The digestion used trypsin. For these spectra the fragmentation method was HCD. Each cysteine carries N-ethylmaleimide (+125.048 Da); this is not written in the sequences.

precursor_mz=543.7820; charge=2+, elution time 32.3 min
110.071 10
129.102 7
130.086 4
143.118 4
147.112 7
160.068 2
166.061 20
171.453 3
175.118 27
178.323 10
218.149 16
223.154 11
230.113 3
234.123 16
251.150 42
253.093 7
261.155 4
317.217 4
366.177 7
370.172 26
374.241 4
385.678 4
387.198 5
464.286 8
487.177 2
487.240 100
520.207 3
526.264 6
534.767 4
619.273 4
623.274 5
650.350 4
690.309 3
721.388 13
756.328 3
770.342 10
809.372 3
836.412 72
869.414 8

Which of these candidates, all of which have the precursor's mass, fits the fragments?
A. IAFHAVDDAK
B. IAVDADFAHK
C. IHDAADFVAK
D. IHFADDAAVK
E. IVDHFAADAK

IHDAADFVAK, choice C. Matched b and y ions stand at 4 for A, 2 for B, 14 for C, 7 for D and 4 for E.

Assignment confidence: 99%
Peak identities:
- 110.071: immonium H
- 129.102: y1-18
- 130.086: y1-17
- 147.112: y1
- 218.149: y2
- 223.154: a2
- 251.150: b2
- 253.093: int HD
- 317.217: y3
- 366.177: b3
- 385.678: b7^2
- 464.286: y4
- 487.240: y9^2
- 623.274: b6
- 650.350: y6
- 721.388: y7
- 770.342: b7
- 836.412: y8
- 869.414: b8